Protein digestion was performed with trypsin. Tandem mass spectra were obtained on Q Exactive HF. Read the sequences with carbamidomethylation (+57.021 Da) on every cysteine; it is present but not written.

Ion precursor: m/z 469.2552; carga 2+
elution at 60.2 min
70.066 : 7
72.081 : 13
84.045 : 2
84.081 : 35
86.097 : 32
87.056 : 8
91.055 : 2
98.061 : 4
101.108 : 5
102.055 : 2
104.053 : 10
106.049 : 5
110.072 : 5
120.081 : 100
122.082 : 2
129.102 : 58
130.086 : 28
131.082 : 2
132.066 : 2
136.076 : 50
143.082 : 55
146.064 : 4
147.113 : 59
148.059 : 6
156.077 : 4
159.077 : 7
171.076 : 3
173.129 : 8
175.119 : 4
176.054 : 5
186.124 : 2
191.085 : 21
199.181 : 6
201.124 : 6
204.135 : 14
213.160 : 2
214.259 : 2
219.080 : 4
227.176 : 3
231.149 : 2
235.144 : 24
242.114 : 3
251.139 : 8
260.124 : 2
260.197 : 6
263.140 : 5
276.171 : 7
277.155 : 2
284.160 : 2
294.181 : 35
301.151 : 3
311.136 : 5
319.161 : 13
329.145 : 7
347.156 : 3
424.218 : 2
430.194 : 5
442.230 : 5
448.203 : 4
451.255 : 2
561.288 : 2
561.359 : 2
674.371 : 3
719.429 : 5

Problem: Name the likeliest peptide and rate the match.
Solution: {"SMSATSILK": "highly likely, 95%"}

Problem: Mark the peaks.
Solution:
ion	m/z
y1	147.113
y2	260.197
y5	561.359
y7	719.429
b2	219.080
y1-H2O	129.102
y1-NH3	130.086
a2	191.085
internal SAT-H2O	242.114
internal SAT	260.124
internal SATS	347.156
immonium K-NH3	84.081
immonium L/I	86.097
immonium K	101.108
immonium M	104.053

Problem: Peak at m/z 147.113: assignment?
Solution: The m/z 147.113 peak is y1, meaning the last residue (K), charge 1+.

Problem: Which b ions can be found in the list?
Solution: b2.